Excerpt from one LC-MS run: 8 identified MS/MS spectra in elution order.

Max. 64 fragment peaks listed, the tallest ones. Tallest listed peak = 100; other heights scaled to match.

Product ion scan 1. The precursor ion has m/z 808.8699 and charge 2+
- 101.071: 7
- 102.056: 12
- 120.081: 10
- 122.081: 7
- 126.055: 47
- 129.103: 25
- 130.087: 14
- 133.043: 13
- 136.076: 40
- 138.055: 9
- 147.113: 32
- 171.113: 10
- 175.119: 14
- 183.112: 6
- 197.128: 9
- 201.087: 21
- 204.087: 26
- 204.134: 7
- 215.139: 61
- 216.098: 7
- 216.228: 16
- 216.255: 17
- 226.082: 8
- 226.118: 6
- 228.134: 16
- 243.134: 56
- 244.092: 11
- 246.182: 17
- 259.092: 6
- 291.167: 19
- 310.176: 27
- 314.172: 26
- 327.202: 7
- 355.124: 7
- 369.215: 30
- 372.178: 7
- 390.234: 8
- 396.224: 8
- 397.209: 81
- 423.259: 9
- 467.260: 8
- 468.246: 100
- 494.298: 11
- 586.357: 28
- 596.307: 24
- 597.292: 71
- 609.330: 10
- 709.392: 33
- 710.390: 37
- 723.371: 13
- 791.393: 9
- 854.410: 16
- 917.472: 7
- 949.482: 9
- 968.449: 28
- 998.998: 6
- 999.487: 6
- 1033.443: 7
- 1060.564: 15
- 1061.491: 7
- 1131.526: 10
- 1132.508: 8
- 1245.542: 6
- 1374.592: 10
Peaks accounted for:
y1 +K	147.113
y2 +Y	310.176
y3 +L	423.259
y4 +A	494.298
y5 +D	609.330
y6 +N	723.371
y7 +M	854.410
y8 +N	968.449
y9 +Y	1131.526
y10 +N	1245.542
y11 +E	1374.592
b2 +LE	243.134
b3 +E	372.178
y1-H2O	129.103
y1-NH3	130.087
a2	215.139
imm E	102.056
imm Y	136.076
Candidates:
#1 LEENYNMNDALYK, very high, 99%
Molecular formula: C70H105N17O25S
Calculated mass: 1615.7188 Da
Intensity explained: 31%
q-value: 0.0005

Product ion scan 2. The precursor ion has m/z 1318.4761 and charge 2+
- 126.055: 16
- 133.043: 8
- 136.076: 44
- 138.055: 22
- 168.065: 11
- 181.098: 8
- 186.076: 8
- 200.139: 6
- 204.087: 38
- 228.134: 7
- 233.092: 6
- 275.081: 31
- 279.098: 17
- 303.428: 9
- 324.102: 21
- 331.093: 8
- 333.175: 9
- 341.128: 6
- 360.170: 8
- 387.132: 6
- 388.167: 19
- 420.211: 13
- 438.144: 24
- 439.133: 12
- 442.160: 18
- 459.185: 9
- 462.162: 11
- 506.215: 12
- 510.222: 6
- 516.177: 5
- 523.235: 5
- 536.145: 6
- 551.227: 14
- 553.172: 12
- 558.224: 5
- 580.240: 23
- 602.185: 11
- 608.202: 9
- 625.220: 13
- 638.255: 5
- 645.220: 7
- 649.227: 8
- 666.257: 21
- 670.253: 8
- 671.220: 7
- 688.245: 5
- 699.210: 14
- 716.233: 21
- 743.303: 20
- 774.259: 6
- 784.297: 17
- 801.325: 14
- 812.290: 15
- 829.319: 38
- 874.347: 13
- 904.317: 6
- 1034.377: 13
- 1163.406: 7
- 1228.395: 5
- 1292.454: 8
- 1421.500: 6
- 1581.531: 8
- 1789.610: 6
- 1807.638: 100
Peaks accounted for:
y3 +GEK	333.175
y4 +S	420.211
y5 +C[+57.0215]	580.240
y6 +Y	743.303
y7 +M	874.347
y8 +C[+57.0215]	1034.377
y9 +E	1163.406
y10 +E	1292.454
y11 +E	1421.500
y12 +C[+57.0215]	1581.531
y14 +PE	1807.638
y14²⁺	904.317
b2 +YD	279.098
b3 +Y	442.160
b5 +C[+57.0215]N	716.233
b6 +I	829.319
y14-H2O	1789.610
b5-NH3	699.210
b6-NH3	812.290
a6	801.325
internal-NI-CO	200.139
internal-NI	228.134
internal-C[+57.0215]N	275.081
internal-YC[+57.0215]	324.102
internal-PEC[+57.0215]	387.132
internal-C[+57.0215]NI	388.167
internal-YC[+57.0215]N	438.144
internal-PEC[+57.0215]E	516.177
internal-YC[+57.0215]NI	551.227
internal-DYC[+57.0215]N	553.172
internal-PEC[+57.0215]EE	645.220
internal-PEC[+57.0215]EEE	774.259
imm C(cam)	133.043
imm Y	136.076
Candidates:
#1 YDYC[+57.0215]NIPEC[+57.0215]EEEC[+57.0215]MYC[+57.0215]SGEK, very high, 99%
Molecular formula: C107H154N26O42S5
Calculated mass: 2634.9317 Da
Intensity explained: 65%
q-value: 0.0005

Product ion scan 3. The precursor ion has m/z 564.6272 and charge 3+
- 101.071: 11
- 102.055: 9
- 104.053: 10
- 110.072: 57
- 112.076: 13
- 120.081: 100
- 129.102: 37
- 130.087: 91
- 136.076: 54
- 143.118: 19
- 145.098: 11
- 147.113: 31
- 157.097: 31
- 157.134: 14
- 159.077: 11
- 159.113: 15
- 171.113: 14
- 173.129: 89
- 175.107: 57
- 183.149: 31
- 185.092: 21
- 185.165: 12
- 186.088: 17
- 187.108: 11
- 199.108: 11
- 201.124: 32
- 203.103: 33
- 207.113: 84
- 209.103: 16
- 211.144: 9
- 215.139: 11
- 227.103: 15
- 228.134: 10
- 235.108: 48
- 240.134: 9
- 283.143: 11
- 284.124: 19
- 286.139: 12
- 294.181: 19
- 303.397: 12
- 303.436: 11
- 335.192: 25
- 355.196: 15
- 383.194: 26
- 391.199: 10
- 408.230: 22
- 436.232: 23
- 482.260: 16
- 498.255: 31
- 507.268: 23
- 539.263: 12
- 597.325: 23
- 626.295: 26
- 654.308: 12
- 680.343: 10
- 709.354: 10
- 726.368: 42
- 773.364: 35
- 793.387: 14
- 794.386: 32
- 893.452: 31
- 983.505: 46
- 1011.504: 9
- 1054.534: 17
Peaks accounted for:
y1 +K	147.113
y2 +F	294.181
y3 +N	408.230
y4 +M	539.263
y5 +S	626.295
y6 +F	773.364
y8 +PI	983.505
y9 +A	1054.534
b2 +TT	203.103
b7	709.354
y1-H2O	129.102
y1-NH3	130.087
y3-NH3	391.199
b2-H2O	185.092
a2	175.107
internal-ANLH	436.232
imm M	104.053
imm H	110.072
imm F	120.081
Candidates:
#1 TTANLHAPIFSMNFK, very high, 99%
Molecular formula: C77H118N20O21S
Calculated mass: 1690.8501 Da
Intensity explained: 40%
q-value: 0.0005

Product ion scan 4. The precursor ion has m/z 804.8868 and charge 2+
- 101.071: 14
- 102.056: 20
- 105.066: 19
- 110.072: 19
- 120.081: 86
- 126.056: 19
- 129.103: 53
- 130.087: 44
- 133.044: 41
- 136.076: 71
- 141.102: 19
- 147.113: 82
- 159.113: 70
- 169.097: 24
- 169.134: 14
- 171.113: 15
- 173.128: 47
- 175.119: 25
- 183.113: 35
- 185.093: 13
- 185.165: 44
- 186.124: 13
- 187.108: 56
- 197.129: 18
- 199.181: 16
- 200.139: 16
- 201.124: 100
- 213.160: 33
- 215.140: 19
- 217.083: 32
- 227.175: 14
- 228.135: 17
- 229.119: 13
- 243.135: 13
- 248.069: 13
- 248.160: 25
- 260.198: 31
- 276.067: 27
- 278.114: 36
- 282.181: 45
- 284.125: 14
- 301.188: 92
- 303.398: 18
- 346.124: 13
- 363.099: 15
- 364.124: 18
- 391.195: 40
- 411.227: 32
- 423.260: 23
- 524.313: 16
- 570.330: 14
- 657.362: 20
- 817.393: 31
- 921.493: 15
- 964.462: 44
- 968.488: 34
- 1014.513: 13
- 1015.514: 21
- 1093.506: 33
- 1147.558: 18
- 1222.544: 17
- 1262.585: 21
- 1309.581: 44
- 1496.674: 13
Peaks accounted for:
y1 +K	147.113
y2 +L	260.198
y3 +Y	423.260
y4 +F	570.330
y5 +S	657.362
y6 +C[+57.0215]	817.393
y7 +F	964.462
y8 +E	1093.506
y9 +E	1222.544
y10 +S	1309.581
b2 +IS	201.124
y1-H2O	129.103
y1-NH3	130.087
b2-H2O	183.113
b3-H2O	282.181
a2	173.128
internal-SEE	346.124
imm E	102.056
imm F	120.081
imm C(cam)	133.044
imm Y	136.076
Candidates:
#1 ISVSEEFC[+57.0215]SFYLK, very high, 99%
Molecular formula: C74H109N15O23S
Calculated mass: 1607.7541 Da
Intensity explained: 46%
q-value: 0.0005

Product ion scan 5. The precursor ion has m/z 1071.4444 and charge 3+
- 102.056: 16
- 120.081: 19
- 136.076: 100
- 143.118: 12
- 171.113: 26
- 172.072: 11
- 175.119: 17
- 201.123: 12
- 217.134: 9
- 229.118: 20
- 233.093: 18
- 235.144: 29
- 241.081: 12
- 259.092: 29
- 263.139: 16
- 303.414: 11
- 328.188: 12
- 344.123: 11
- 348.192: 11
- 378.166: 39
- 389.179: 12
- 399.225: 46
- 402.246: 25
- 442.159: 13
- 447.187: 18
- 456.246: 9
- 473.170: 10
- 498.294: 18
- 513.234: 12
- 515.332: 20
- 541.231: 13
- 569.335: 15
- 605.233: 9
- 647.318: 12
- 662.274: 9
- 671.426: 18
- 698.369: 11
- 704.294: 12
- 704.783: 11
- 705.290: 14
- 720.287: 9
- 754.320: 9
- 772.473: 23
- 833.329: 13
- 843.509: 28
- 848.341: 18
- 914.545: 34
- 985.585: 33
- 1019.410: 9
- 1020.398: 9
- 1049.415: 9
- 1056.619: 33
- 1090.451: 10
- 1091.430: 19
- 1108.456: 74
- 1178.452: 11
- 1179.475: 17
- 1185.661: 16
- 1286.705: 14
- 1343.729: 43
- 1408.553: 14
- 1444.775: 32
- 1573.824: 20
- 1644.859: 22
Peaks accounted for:
y4	389.179
y7 +GSE	662.274
y11	1108.456
b2 +VY	263.139
b3 +D	378.166
b4 +Y	541.231
b5 +Y	704.294
b6 +E	833.329
b8 +TD	1049.415
b9 +E	1178.452
y11-H2O	1090.451
y11-NH3	1091.430
b11-H2O	1408.553
a2	235.144
a4	513.234
internal-FTV	348.192
internal-YDY	442.159
internal-PFSD	447.187
imm E	102.056
imm F	120.081
imm Y	136.076
Candidates:
#1 VYDYYETDEFTVEEYSAPFSDGSEQGNA, high, 90%
Molecular formula: C142H190N30O56
Calculated mass: 3211.2942 Da
Intensity explained: 37%
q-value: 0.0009
Likely co-fragmented peptide: AVLDVAETGTEAAAATGVIGGIR (2+, m/z 1071.58): b2 171.113, y1 175.119, b4 399.225, y4 402.246, b5 498.294, y5 515.332, b7 698.369, y8 772.473, y9 843.509, y10 914.545, y11 985.585, y12 1056.619, y13 1185.661, y14 1286.705, y15 1343.729, y16 1444.775, y17 1573.824, y18 1644.859

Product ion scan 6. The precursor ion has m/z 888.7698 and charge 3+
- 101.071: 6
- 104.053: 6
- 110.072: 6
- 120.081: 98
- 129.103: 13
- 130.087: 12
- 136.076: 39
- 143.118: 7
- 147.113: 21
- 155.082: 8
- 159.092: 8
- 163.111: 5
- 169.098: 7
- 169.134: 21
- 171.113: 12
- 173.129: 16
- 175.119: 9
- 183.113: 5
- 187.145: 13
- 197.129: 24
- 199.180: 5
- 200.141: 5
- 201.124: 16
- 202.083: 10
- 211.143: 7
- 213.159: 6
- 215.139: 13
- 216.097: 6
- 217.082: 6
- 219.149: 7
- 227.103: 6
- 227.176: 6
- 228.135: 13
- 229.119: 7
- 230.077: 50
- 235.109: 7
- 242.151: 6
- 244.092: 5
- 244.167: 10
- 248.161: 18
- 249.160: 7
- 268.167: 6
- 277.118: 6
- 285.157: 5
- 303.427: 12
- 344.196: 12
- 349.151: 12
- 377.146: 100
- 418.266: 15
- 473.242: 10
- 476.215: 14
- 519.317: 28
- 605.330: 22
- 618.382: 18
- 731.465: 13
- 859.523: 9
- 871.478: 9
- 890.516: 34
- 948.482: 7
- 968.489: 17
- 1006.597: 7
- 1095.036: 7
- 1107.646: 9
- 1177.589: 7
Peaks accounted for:
y1 +K	147.113
y2 +T	248.161
y4 +GL	418.266
y5 +T	519.317
y6 +V	618.382
y7 +I	731.465
y8 +Q	859.523
y9 +F	1006.597
y10 +T	1107.646
y20²⁺	1095.036
b2 +ND	230.077
b3 +F	377.146
b4 +V	476.215
y1-H2O	129.103
y1-NH3	130.087
y4-NH3²⁺	201.124
a2	202.083
a3	349.151
internal-GL-CO	143.118
internal-VP-CO	169.134
internal-GL	171.113
internal-LT-CO	187.145
internal-VP	197.129
internal-IV	213.159
internal-LT	215.139
internal-ES	217.082
internal-QI	242.151
internal-FE	277.118
internal-FVP	344.196
internal-PVFE	473.242
imm Q	101.071
imm M	104.053
imm F	120.081
Candidates:
#1 NDFVPVFESSSNSM[+15.9949]TFQIVTGLTK, very high, 99%
Molecular formula: C118H182N28O40S
Calculated mass: 2663.2789 Da
Intensity explained: 66%
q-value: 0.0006

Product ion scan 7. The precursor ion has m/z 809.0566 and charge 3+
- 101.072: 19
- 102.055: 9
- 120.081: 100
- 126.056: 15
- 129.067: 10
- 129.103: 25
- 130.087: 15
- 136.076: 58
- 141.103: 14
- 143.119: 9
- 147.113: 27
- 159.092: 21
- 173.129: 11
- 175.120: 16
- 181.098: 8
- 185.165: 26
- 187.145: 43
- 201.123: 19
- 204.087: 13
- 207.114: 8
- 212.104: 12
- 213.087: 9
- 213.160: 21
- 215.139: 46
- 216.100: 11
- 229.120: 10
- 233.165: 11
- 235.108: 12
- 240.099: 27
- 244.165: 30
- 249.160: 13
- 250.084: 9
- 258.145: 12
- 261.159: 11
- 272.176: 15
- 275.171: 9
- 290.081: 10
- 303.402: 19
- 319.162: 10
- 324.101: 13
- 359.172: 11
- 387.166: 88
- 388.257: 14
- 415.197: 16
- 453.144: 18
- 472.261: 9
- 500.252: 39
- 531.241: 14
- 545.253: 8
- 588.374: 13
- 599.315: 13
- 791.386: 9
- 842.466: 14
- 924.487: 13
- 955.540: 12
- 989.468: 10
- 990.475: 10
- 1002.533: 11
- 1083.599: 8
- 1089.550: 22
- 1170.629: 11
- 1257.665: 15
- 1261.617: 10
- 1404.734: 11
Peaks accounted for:
y1 +K	147.113
y2 +Q	275.171
y3 +L	388.257
y4²⁺ +V	244.165
y5 +T	588.374
y9	1002.533
y10 +S	1089.550
y12 +DG	1261.617
b2 +[-17.0265]-QQ	240.099
b3 +F	387.166
b4 +L	500.252
b5 +V	599.315
y1-H2O	129.103
y1-NH3	130.087
y2-NH3	258.145
a2	212.104
a3	359.172
internal-TV-CO	173.129
internal-LV-CO	185.165
internal-TV	201.123
internal-LV	213.160
internal-ID	229.120
internal-FL-CO	233.165
internal-FL	261.159
internal-C[+57.0215]E	290.081
internal-YC[+57.0215]	324.101
internal-YC[+57.0215]E	453.144
imm Q	101.072
imm E	102.055
imm F	120.081
imm Y	136.076
imm W	159.092
Candidates:
#1 [-17.0265]-QQFLVYC[+57.0215]EIDGSGNGWTVLQK, very high, 99%
Molecular formula: C109H161N27O34S
Calculated mass: 2424.1420 Da
Intensity explained: 62%
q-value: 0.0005
Likely co-fragmented peptide: TLFSSQIEELNLPK (2+, m/z 809.94): b2 215.139, y7 842.466, y8 955.540, y9 1083.599, y10 1170.629, y11 1257.665, y12 1404.734

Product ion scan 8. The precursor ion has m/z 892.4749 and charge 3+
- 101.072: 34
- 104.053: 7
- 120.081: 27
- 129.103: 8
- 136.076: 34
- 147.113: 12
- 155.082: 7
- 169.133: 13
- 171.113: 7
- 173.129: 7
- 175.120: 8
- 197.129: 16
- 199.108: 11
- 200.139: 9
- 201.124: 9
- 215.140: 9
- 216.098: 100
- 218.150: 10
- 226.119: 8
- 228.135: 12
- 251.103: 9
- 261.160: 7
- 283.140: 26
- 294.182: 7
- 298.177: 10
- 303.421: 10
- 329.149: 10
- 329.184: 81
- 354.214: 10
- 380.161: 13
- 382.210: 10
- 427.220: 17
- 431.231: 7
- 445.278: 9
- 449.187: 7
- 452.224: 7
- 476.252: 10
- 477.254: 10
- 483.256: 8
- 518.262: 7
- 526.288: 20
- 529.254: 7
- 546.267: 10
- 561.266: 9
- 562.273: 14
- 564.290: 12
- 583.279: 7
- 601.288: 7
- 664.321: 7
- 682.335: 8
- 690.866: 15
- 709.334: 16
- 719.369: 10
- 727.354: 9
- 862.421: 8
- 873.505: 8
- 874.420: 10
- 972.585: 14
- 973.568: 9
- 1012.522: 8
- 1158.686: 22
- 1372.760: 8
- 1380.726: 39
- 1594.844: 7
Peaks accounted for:
y1 +R	175.120
y7	719.369
y10 +GHV	1012.522
y14	1380.726
y14²⁺	690.866
y16 +TL	1594.844
b2 +GP	155.082
b3 +Q	283.140
b4 +V	382.210
b5 +T	483.256
a4	354.214
imm Q	101.072
Candidates:
#1 GPQVTVDGEVVTLPVATGHVSVTAEGR, high, 90%
Molecular formula: C115H191N33O40
Calculated mass: 2674.3926 Da
Intensity explained: 20%
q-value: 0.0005

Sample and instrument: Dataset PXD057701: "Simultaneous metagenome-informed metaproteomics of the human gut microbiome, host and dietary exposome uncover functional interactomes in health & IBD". The study's record names Homo sapiens and Mus musculus. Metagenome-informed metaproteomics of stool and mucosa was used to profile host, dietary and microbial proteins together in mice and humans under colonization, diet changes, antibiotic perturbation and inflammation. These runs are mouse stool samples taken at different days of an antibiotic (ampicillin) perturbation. Proteins were subjected to digestion with trypsin. For these spectra the fragmentation method was HCD.